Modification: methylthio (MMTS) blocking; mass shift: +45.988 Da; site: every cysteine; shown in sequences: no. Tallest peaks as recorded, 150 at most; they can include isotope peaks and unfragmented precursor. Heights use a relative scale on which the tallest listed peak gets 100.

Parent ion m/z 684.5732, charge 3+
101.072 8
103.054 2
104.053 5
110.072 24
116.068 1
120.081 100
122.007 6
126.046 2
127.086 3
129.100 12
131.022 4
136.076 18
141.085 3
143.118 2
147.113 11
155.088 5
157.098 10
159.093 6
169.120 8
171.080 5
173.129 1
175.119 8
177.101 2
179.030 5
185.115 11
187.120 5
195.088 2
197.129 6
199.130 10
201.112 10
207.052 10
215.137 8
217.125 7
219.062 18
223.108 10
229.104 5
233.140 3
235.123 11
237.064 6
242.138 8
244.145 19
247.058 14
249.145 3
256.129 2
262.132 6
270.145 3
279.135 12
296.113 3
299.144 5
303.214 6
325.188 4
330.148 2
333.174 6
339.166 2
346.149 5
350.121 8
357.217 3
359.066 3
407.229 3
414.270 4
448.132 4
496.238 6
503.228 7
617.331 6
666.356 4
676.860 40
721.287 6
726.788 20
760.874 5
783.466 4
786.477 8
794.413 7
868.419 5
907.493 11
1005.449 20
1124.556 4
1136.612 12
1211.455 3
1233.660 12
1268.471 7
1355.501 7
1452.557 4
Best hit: GCFPCPSGGCPSMGHYADK
Reliability: 90%
Elemental formula: C83H122N22O25S7
Error: -0.9 ppm
Explained intensity: 35%
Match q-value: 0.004
Precursor neutral mass: 2050.698 Da
Peptide ends: one end was not made by the enzyme
Stretches of unproven order: G1-C5, G9-C10, P11-H15, A17-D18
Fragment matches: 104.053 = imm(M); 110.072 = imm(H); 120.081 = imm(F); 136.076 = imm(Y); 147.113 = y1; 179.030 = a2; 333.174 = y3; 448.132 = int PSGGC; 496.238 = y4; 503.228 = y9 2+; 726.788 = y14 2+; 1005.449 = y9; 1211.455 = y11; 1268.471 = y12; 1355.501 = y13; 1452.557 = y14

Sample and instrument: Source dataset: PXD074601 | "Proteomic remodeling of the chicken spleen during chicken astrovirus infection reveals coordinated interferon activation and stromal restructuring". Species: Gallus gallus. The peptides come from proteins digested with trypsin. The measurements were made on Q Exactive.